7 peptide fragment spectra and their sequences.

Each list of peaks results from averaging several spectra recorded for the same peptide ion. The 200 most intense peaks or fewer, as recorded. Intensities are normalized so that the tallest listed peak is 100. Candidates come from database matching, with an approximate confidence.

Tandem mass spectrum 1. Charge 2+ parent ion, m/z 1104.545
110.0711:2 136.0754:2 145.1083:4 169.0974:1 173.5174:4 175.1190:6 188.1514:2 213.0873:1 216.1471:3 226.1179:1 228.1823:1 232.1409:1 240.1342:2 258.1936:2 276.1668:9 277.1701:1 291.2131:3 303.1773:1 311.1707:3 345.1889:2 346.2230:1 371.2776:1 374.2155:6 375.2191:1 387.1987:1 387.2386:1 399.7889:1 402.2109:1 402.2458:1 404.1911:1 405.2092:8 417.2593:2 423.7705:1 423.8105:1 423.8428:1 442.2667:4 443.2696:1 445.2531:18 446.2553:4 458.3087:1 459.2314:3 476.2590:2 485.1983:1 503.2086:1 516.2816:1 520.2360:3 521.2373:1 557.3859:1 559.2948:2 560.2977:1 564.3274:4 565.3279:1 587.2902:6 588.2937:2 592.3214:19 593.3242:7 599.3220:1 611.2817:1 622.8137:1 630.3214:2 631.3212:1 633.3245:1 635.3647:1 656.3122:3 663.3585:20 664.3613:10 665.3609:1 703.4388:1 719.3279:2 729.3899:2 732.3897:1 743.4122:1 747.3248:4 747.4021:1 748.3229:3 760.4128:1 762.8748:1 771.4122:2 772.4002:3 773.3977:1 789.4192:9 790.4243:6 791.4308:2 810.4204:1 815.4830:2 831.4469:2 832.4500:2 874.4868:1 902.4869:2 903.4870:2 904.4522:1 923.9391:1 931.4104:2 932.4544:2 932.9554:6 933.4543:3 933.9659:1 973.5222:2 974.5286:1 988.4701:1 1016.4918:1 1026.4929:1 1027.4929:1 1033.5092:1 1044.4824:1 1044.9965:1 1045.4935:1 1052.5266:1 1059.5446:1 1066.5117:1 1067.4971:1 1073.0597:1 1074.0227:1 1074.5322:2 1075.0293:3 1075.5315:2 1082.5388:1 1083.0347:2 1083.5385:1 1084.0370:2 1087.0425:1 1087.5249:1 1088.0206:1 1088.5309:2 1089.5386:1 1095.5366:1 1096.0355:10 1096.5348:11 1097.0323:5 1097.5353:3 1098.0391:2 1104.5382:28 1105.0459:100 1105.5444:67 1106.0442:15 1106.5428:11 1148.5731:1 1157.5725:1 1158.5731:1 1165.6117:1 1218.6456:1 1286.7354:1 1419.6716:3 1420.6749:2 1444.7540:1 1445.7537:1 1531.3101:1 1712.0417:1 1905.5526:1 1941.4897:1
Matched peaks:
ion	m/z
y1 +R	175.1190
y2 +T	276.1668
y3 +E	405.2092
y4 +D	520.2360
y6 +LR	789.4192
y7 +D	904.4522
y16^2	932.4544
b1 +[iTRAQ4plex]-A	216.1471
b2 +E	345.1889
b3 +G	402.2109
b4 +G	459.2314
b5 +Q	587.2902
b6 +C[Carbamidomethyl]	747.3248
b8 +PS	931.4104
b9 +L	1044.4824
b10 +L	1157.5725
b12 +FD	1419.6716
y3-18	387.1987
y4-17	503.2086
y6-18	771.4122
y6-17	772.4002
y8-18	1033.5092
y12-17	1444.7540
y16-17^2	923.9391
y17-17^2	988.4701
a1	188.1514
a3	374.2155
a5	559.2948
a6	719.3279
a9	1016.4918
precursor-18^2	1095.5366
precursor-17^2	1096.0355
precursor^2	1104.5382
whole tag	145.1083
y2 isotope	277.1701
a3 isotope	375.2191
y4 isotope	521.2373
a5 isotope	560.2977
b5 isotope	588.2937
b6 isotope	748.3229
y6-17 isotope	773.3977
y6 isotope	790.4243
y6 2nd isotope	791.4308
b9 isotope	1045.4935
precursor-17^2 isotope	1096.5348
precursor-17^2 2nd isotope	1097.0323
precursor-17^2 3rd isotope	1097.5353
b10 isotope	1158.5731
b12 isotope	1420.6749
y12-17 isotope	1445.7537
Top hit: [iTRAQ4plex]-AEGGQC[Carbamidomethyl]PSLLFDLRDETR - 99%
Theoretical neutral mass: 2207.0763 Da
Share of listed intensity explained: 30%

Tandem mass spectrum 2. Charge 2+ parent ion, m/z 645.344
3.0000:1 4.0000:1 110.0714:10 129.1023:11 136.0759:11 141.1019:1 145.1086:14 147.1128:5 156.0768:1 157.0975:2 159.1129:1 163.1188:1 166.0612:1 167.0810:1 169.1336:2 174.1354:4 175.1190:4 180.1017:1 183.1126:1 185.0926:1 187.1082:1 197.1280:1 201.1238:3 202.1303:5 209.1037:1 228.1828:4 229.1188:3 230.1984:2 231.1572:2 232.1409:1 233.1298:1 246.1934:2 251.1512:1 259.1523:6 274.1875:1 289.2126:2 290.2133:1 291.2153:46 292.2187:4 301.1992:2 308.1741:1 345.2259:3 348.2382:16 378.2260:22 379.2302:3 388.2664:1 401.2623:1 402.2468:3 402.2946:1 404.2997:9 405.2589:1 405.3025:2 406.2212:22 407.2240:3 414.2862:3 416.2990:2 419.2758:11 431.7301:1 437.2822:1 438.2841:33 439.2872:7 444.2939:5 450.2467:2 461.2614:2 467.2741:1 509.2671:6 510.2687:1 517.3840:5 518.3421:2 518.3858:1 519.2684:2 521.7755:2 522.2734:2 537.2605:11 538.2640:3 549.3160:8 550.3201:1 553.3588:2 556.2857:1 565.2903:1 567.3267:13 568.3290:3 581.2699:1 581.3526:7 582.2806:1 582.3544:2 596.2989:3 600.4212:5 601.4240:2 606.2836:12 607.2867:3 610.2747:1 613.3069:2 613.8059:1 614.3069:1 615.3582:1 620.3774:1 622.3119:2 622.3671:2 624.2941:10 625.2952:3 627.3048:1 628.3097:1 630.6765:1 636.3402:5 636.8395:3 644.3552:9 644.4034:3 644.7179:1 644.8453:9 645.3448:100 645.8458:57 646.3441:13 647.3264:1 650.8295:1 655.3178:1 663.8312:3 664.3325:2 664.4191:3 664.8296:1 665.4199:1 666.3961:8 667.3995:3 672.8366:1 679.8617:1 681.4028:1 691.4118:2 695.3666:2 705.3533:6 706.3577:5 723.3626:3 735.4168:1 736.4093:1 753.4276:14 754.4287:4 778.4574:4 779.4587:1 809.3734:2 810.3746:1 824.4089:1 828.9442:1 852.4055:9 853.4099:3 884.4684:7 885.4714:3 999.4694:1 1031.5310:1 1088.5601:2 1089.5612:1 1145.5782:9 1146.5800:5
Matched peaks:
ion	m/z
y1 +K[iTRAQ4plex]	291.2153
y2 +F	438.2841
y3 +E	567.3267
y4 +V	666.3961
y5 +S	753.4276
y6 +M	884.4684
y7 +F	1031.5310
y8 +G	1088.5601
b1 +[iTRAQ4plex]-G	202.1303
b2 +G	259.1523
b3 +F	406.2212
b4 +M	537.2605
b5 +S	624.2941
b6 +V	723.3626
b7 +E	852.4055
b8 +F	999.4694
y1-17	274.1875
y3-18	549.3160
y5-18	735.4168
b5-18	606.2836
b6-18	705.3533
a1	174.1354
a2	231.1572
a3	378.2260
a4	509.2671
a5	596.2989
a6	695.3666
a7	824.4089
precursor-18^2	636.3402
precursor^2	645.3448
internal SV-28	159.1129
internal SV	187.1082
internal VE-28	201.1238
internal VE	229.1188
whole tag	145.1086
y1 isotope	292.2187
a3 isotope	379.2302
b3 isotope	407.2240
y2 isotope	439.2872
a4 isotope	510.2687
b4 isotope	538.2640
y3-18 isotope	550.3201
y3 isotope	568.3290
b5-18 isotope	607.2867
b5 isotope	625.2952
precursor-18^2 isotope	636.8395
precursor^2 isotope	645.8458
precursor^2 2nd isotope	646.3441
y4 isotope	667.3995
b6-18 isotope	706.3577
y5 isotope	754.4287
b7 isotope	853.4099
y6 isotope	885.4714
y8 isotope	1089.5612
Top hit: [iTRAQ4plex]-GGFMSVEFK[iTRAQ4plex] - 99%
Theoretical neutral mass: 1288.6729 Da
Share of listed intensity explained: 67%

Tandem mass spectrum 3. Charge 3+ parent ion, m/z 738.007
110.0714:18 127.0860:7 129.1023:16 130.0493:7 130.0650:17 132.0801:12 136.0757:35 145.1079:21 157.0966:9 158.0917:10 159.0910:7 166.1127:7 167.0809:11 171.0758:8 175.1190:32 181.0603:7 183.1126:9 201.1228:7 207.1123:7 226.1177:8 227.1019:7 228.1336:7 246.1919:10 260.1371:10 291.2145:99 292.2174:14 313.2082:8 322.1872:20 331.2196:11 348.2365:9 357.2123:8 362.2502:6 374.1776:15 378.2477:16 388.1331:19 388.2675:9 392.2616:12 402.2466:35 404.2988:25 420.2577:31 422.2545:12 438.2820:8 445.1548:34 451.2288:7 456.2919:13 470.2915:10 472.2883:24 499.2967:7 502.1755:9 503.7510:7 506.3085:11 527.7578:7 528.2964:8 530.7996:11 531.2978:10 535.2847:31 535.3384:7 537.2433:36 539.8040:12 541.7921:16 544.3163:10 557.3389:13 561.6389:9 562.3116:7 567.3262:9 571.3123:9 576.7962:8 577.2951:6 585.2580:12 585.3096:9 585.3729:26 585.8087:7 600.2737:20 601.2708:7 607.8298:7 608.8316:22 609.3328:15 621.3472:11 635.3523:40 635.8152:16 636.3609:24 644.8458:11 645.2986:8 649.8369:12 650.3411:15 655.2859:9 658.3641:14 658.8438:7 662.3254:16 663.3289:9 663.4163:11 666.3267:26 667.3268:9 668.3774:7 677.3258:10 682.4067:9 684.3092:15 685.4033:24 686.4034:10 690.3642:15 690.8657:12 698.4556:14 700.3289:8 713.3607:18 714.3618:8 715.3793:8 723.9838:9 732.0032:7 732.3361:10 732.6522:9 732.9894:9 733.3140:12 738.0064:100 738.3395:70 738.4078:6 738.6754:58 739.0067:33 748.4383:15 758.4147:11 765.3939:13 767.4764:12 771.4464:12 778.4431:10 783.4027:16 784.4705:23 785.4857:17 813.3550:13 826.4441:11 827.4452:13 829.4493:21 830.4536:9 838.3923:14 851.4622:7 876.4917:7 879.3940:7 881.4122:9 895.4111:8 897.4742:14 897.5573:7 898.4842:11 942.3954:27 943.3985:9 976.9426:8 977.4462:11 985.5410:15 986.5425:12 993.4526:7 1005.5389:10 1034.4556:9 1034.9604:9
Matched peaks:
ion	m/z
y1 +R	175.1190
y2 +R	331.2196
y2^2	166.1127
y5 +ESD	662.3254
y10^2	635.8152
y11^2 +E	700.3289
y13^2 +FE	838.3923
y14^2 +N	895.4111
y15^2 +Y	976.9426
b1 +[iTRAQ4plex]-D	260.1371
b3 +YN	537.2433
b4 +F	684.3092
b5 +E	813.3550
b6 +E	942.3954
y1-17	158.0917
y2-18	313.2082
y5-17	645.2986
y7-17	879.3940
precursor-18^3	732.0032
precursor^3	738.0064
imm Y	136.0757
whole tag	145.1079
y5 isotope	663.3289
precursor-18^3 isotope	732.3361
precursor^3 isotope	738.3395
precursor^3 2nd isotope	738.6754
precursor^3 3rd isotope	739.0067
b6 isotope	943.3985
y15^2 isotope	977.4462
Top hit: [iTRAQ4plex]-DYNFEEFINSFESDRR - 99%
Theoretical neutral mass: 2210.9991 Da
Share of listed intensity explained: 28%
Protein: AP2/ERF domain-containing protein PFD0985w (PFD0985w, Q8I1N6)
Protein positions: 99-114

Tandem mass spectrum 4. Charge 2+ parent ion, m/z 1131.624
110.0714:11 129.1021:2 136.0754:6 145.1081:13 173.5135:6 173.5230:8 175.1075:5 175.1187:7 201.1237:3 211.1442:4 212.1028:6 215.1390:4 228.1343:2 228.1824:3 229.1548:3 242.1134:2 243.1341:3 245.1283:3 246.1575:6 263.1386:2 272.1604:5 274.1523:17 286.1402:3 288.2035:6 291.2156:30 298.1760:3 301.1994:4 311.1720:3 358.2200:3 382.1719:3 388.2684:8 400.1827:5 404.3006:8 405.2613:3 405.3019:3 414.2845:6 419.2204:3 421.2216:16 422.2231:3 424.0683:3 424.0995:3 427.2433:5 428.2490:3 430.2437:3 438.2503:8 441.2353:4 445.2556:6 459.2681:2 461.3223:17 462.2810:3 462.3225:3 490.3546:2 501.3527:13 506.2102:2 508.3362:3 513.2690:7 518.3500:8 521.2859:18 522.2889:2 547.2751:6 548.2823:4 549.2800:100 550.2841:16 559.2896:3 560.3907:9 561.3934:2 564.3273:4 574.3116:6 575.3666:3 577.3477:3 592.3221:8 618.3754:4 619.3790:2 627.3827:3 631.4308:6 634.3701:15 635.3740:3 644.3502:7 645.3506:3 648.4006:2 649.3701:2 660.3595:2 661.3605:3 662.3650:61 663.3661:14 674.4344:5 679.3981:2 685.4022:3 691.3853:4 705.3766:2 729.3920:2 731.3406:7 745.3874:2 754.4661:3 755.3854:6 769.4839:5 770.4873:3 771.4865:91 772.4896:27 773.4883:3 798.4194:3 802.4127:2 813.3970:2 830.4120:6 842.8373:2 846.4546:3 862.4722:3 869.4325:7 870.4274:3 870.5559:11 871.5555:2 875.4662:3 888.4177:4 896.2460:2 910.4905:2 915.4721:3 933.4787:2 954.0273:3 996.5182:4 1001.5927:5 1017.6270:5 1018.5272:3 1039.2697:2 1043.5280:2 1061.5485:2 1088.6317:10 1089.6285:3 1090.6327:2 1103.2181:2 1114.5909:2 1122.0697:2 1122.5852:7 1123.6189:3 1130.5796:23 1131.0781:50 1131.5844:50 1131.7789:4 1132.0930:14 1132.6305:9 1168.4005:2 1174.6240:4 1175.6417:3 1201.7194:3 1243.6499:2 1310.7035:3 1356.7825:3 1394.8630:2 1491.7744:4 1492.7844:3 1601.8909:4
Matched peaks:
ion	m/z
y1 +K[iTRAQ4plex]	291.2156
y2 +L	404.3006
y3 +G	461.3223
y4 +V	560.3907
y5 +N	674.4344
y6 +P	771.4865
y7 +V	870.5559
y8 +M	1001.5927
y9 +S	1088.6317
y10 +I	1201.7194
b1 +[iTRAQ4plex]-E	274.1523
b2 +F	421.2216
b3 +Q	549.2800
b4 +L	662.3650
b6 +PS	846.4546
b7 +S	933.4787
b8 +Q	1061.5485
b9 +I	1174.6240
b12 +SMV	1491.7744
y6-17	754.4661
b4-18	644.3502
b7-18	915.4721
b8-18	1043.5280
b10-18	1243.6499
a1	246.1575
a3	521.2859
a4	634.3701
internal IS	201.1237
internal LP	211.1442
internal PN	212.1028
internal LPS	298.1760
internal VPN	311.1720
internal PSSQ	400.1827
internal PSSQI	513.2690
whole tag	145.1081
y2 isotope	405.3019
b2 isotope	422.2231
y3 isotope	462.3225
a3 isotope	522.2889
b3 isotope	550.2841
y4 isotope	561.3934
a4 isotope	635.3740
b4-18 isotope	645.3506
b4 isotope	663.3661
y6 isotope	772.4896
y6 2nd isotope	773.4883
y7 isotope	871.5555
y9 isotope	1089.6285
y9 2nd isotope	1090.6327
b9 isotope	1175.6417
b12 isotope	1492.7844
Top hit: [iTRAQ4plex]-EFQLPSSQISMVPNVGLK[iTRAQ4plex] - 99%
Theoretical neutral mass: 2261.2333 Da
Share of listed intensity explained: 53%

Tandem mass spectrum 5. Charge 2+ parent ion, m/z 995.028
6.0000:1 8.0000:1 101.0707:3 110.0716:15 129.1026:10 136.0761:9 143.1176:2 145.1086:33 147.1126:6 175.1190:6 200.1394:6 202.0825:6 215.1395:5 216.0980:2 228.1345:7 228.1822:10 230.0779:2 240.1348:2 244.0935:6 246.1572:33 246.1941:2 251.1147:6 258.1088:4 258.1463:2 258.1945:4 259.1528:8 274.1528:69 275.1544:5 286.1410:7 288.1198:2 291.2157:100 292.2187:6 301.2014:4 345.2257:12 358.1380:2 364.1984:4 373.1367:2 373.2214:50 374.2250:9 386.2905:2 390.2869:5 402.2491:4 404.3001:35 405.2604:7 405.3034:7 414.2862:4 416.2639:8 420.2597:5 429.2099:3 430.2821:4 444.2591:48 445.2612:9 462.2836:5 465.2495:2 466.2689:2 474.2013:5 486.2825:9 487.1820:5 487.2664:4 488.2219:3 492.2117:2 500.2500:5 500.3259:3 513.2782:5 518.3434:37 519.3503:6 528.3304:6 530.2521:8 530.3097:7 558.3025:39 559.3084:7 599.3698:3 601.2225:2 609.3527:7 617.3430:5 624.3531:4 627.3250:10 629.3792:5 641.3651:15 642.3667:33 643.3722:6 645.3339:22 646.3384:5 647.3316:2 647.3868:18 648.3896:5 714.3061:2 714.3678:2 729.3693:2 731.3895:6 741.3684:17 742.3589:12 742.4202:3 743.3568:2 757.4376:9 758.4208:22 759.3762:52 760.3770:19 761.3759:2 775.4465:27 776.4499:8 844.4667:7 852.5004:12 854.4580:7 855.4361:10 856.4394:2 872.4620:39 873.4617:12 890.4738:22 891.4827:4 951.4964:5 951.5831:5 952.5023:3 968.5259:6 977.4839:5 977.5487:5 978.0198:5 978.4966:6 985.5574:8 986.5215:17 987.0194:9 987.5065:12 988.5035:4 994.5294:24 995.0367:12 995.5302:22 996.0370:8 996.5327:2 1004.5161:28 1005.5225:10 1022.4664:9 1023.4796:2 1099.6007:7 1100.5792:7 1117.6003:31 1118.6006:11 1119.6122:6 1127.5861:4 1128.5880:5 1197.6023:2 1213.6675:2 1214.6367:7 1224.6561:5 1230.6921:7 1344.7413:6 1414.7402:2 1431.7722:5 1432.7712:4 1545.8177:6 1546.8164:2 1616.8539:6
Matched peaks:
ion	m/z
y1 +K[iTRAQ4plex]	291.2157
y2 +I	404.3001
y3 +N	518.3434
y4 +E	647.3868
y5 +Q	775.4465
y6 +D	890.4738
y7 +N	1004.5161
y8 +L	1117.6003
y9 +I	1230.6921
y11 +SN	1431.7722
y12 +N	1545.8177
y13 +A	1616.8539
b1 +[iTRAQ4plex]-E	274.1528
b2 +V	373.2214
b3 +A	444.2591
b4 +N	558.3025
b5 +S	645.3339
b6 +N	759.3762
b7 +I	872.4620
b9 +LN	1099.6007
y2-18	386.2905
y3-18	500.3259
y4-18	629.3792
y5-18	757.4376
y5-17	758.4208
y8-17	1100.5792
y9-17	1213.6675
y11-17	1414.7402
b5-18	627.3250
b6-18	741.3684
b6-17	742.3589
b7-18	854.4580
b7-17	855.4361
b8-17	968.5259
a1	246.1572
a2	345.2257
a3	416.2639
a4	530.3097
a5	617.3430
a6	731.3895
a7	844.4667
precursor-17^2	986.5215
precursor^2	995.0367
internal NI-28	200.1394
internal NS	202.0825
internal DQ-28	216.0980
internal NI	228.1345
internal ND	230.0779
internal DQ	244.0935
internal QE	258.1088
internal NDQ	358.1380
internal DQE	373.1367
internal NSNI	429.2099
internal NDQE	487.1820
imm Q	101.0707
whole tag	145.1086
b1 isotope	275.1544
y1 isotope	292.2187
b2 isotope	374.2250
y2 isotope	405.3034
b3 isotope	445.2612
y3 isotope	519.3503
b4 isotope	559.3084
b5 isotope	646.3384
b5 2nd isotope	647.3316
y4 isotope	648.3896
b6-17 isotope	743.3568
b6 isotope	760.3770
b6 2nd isotope	761.3759
y5 isotope	776.4499
b7-17 isotope	856.4394
b7 isotope	873.4617
y6 isotope	891.4827
precursor-17^2 isotope	987.0194
precursor-17^2 2nd isotope	987.5065
precursor^2 isotope	995.5302
precursor^2 2nd isotope	996.0370
precursor^2 3rd isotope	996.5327
y7 isotope	1005.5225
y8 isotope	1118.6006
y8 2nd isotope	1119.6122
y11 isotope	1432.7712
y12 isotope	1546.8164
Top hit: [iTRAQ4plex]-EVANSNILNDQENIK[iTRAQ4plex] - 99%
Theoretical neutral mass: 1988.0418 Da
Share of listed intensity explained: 75%

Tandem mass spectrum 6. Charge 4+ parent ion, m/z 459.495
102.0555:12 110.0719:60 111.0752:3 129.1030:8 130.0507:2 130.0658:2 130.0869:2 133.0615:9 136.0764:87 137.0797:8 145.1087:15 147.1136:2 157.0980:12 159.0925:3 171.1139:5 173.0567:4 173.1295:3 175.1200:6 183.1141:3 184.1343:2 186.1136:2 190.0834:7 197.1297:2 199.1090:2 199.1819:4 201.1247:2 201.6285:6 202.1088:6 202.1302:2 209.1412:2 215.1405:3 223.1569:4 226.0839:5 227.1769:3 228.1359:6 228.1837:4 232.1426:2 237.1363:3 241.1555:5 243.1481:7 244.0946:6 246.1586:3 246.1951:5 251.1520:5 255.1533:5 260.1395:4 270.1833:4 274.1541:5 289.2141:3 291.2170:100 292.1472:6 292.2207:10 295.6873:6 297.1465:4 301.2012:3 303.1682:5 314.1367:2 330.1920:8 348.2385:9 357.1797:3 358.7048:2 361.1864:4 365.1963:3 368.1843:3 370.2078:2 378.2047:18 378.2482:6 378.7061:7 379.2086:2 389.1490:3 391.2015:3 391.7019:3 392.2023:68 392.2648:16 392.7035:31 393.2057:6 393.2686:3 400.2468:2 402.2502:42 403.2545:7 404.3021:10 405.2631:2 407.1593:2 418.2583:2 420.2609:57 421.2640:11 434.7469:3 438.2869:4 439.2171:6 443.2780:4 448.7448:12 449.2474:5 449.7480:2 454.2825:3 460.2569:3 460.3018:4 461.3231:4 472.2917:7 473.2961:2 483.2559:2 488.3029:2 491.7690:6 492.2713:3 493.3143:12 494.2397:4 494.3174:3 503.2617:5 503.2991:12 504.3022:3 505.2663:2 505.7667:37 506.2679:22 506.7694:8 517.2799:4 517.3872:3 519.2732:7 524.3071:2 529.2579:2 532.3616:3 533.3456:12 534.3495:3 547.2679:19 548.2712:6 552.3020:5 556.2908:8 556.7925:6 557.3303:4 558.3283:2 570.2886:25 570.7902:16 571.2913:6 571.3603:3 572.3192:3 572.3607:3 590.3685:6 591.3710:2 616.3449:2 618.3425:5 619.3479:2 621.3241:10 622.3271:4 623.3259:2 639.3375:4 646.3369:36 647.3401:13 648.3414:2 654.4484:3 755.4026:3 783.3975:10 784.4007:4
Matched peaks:
ion	m/z
y1 +K[iTRAQ4plex]	291.2170
y2 +E	420.2609
y3 +I	533.3456
b1 +[iTRAQ4plex]-E	274.1541
b2 +S	361.1864
b3 +W	547.2679
b4 +V	646.3369
b5 +H	783.3975
b5^2	392.2023
b6^2 +I	448.7448
b7^2 +N	505.7667
b8^2 +E	570.2886
y2-18	402.2502
y2-18^2	201.6285
b3-18	529.2579
a1	246.1586
a3	519.2732
a4	618.3425
a5	755.4026
internal VH-28	209.1412
internal HI-28	223.1569
internal NE-18	226.0839
internal IN	228.1359
internal VH	237.1363
internal NE	244.0946
internal HI	251.1520
internal INE	357.1797
internal HIN	365.1963
internal NEY-18	389.1490
internal NEY	407.1593
internal HINE	494.2397
imm E	102.0555
imm H	110.0719
imm Y	136.0764
imm W	159.0925
whole tag	145.1087
imm H isotope	111.0752
imm Y isotope	137.0797
y2-18^2 isotope	202.1302
y1 isotope	292.2207
b5^2 isotope	392.7035
b5^2 2nd isotope	393.2057
y2-18 isotope	403.2545
y2 isotope	421.2640
b6^2 isotope	449.2474
b6^2 2nd isotope	449.7480
b7^2 isotope	506.2679
b7^2 2nd isotope	506.7694
y3 isotope	534.3495
b3 isotope	548.2712
b8^2 isotope	570.7902
b8^2 2nd isotope	571.2913
a4 isotope	619.3479
b4 isotope	647.3401
b4 2nd isotope	648.3414
b5 isotope	784.4007
Top hit: [iTRAQ4plex]-ESWVHINEYIEK[iTRAQ4plex] - 99%
Theoretical neutral mass: 1833.9505 Da
Share of listed intensity explained: 66%

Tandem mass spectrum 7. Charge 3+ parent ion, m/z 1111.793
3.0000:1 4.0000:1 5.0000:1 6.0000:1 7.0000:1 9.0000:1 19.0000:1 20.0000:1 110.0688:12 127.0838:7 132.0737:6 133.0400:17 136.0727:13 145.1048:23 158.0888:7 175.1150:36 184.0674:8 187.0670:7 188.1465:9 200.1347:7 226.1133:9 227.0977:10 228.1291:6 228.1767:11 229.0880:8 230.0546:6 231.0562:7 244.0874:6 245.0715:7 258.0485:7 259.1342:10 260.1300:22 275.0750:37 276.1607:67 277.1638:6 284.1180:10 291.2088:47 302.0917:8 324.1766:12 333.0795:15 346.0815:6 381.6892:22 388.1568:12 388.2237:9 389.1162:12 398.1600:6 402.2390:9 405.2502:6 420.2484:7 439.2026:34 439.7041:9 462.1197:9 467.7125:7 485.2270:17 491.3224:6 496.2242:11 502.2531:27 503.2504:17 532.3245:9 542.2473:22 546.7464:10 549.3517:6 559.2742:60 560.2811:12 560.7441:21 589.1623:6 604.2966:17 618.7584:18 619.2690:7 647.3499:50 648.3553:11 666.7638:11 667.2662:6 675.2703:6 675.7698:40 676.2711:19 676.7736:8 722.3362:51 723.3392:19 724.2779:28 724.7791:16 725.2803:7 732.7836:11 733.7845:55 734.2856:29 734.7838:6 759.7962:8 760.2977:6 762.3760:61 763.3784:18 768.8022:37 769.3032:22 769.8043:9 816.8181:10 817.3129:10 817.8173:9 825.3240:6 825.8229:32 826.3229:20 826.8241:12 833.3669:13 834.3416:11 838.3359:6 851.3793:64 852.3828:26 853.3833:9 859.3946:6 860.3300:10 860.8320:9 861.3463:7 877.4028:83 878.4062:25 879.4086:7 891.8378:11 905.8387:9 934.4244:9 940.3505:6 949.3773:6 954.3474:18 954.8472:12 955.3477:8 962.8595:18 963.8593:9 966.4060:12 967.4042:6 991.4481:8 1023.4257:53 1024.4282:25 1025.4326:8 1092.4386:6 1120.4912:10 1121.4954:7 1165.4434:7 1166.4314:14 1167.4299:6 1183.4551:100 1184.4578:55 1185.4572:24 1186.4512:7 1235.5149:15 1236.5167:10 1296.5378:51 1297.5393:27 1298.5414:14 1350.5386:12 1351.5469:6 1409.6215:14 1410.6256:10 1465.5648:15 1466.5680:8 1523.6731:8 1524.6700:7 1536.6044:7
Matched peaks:
ion	m/z
y1 +R	175.1150
y2 +T	276.1607
y4 +PE	502.2531
y5 +G	559.2742
y6 +Y	722.3362
y7 +E	851.3793
y8 +D	966.4060
y9 +G	1023.4257
y10 +C[Carbamidomethyl]	1183.4551
y11 +I	1296.5378
y12 +L	1409.6215
y13 +N	1523.6731
b1 +[iTRAQ4plex]-D	260.1300
b2 +K[iTRAQ4plex]	532.3245
b3 +D	647.3499
b3^2	324.1766
b4 +D	762.3760
b4^2	381.6892
b5 +D	877.4028
b5^2	439.2026
b6 +G	934.4244
b6^2	467.7125
b7 +G	991.4481
b7^2	496.2242
b8 +E	1120.4912
b8^2	560.7441
b9 +D	1235.5149
b10 +D	1350.5386
b10^2	675.7698
b11 +D	1465.5648
b12 +A	1536.6044
b12^2	768.8022
b13^2 +N	825.8229
b14^2 +C[Carbamidomethyl]	905.8387
b15^2 +N	962.8595
y1-17	158.0888
y2-17	259.1342
y4-17	485.2270
y5-17	542.2473
y7-18	833.3669
y7-17	834.3416
y8-17	949.3773
y10-18	1165.4434
y10-17	1166.4314
b5-18	859.3946
b10-18^2	666.7638
b11-18^2	724.2779
b12-18^2	759.7962
b13-18^2	816.8181
b15-17^2	954.3474
internal GE	187.0670
internal NL-28	200.1347
internal PE	227.0977
internal NL	228.1291
internal DD	231.0562
internal GGE	244.0874
internal ED	245.0715
internal NC[Carbamidomethyl]	275.0750
internal GPE	284.1180
internal GED	302.0917
internal C[Carbamidomethyl]GD	333.0795
internal DDD	346.0815
internal C[Carbamidomethyl]NL	388.1568
internal K[iTRAQ4plex]D	388.2237
internal NC[Carbamidomethyl]N	389.1162
internal C[Carbamidomethyl]GDE	462.1197
internal K[iTRAQ4plex]DD	503.2504
imm C(cam)	133.0400
imm Y	136.0727
whole tag	145.1048
y2 isotope	277.1638
b5^2 isotope	439.7041
y5 isotope	560.2811
b3 isotope	648.3553
b10-18^2 isotope	667.2662
b10^2 isotope	676.2711
b10^2 2nd isotope	676.7736
y6 isotope	723.3392
b11-18^2 isotope	724.7791
b11-18^2 2nd isotope	725.2803
b12-18^2 isotope	760.2977
b4 isotope	763.3784
b12^2 isotope	769.3032
b12^2 2nd isotope	769.8043
b13-18^2 isotope	817.3129
b13-18^2 2nd isotope	817.8173
b13^2 isotope	826.3229
b13^2 2nd isotope	826.8241
y7 isotope	852.3828
y7 2nd isotope	853.3833
b5 isotope	878.4062
b5 2nd isotope	879.4086
b15-17^2 isotope	954.8472
b15-17^2 2nd isotope	955.3477
y8 isotope	967.4042
y9 isotope	1024.4282
y9 2nd isotope	1025.4326
b8 isotope	1121.4954
y10-17 isotope	1167.4299
y10 isotope	1184.4578
y10 2nd isotope	1185.4572
y10 3rd isotope	1186.4512
b9 isotope	1236.5167
y11 isotope	1297.5393
y11 2nd isotope	1298.5414
b10 isotope	1351.5469
y12 isotope	1410.6256
b11 isotope	1466.5680
y13 isotope	1524.6700
Top hit: [iTRAQ4plex]-DK[iTRAQ4plex]DDDGGEDDDANC[Carbamidomethyl]NLIC[Carbamidomethyl]GDEYGPETR - 99%
Theoretical neutral mass: 3332.3561 Da
Share of listed intensity explained: 83%

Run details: The origin of the sample is Plasmodium falciparum. Fragmentation = HCD.